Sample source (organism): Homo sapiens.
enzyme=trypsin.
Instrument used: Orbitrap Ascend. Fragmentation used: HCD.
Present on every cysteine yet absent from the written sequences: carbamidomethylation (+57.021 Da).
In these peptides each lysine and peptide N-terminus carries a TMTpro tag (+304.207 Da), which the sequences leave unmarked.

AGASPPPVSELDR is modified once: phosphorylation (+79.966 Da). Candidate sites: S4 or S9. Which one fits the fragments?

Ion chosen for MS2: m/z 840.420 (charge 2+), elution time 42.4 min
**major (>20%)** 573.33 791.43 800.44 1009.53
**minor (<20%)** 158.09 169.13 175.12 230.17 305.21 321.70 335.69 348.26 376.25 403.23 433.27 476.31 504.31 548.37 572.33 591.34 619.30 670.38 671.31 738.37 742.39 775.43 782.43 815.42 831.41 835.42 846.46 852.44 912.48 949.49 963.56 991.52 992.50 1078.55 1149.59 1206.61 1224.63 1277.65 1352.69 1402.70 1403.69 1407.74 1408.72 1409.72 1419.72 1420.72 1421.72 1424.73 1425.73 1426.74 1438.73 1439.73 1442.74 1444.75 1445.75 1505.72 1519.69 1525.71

Take y7 at 815.42, y8 at 912.48 and y9 at 1009.53: this evidence fits S4 and not S9. The peptide is AGAS[+79.9663]PPPVSELDR; the site is S4.

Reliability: very high
Marked peaks: y1 = 175.12, y3 = 403.23, y5 = 619.30, y7 = 815.42, y8 = 912.48, y9 = 1009.53, b1 = 376.25, b2 = 433.27, b3 = 504.31, b4 = 671.31, b12 = 1505.72, y1-NH3 = 158.09, y9-H2O = 991.52, y9-NH3 = 992.50, y10-H3PO4 = 1078.55, y11-H3PO4 = 1149.59, y12-H3PO4 = 1206.61, b4-H3PO4 = 573.33, b5-H3PO4 = 670.38, b8-H3PO4 = 963.56, b12-H3PO4 = 1407.74, a1 = 348.26, a3 = 476.31, prec-H3PO4²⁺ = 791.43, prec-H2O²⁺ = 831.41, cleaved tag = 305.21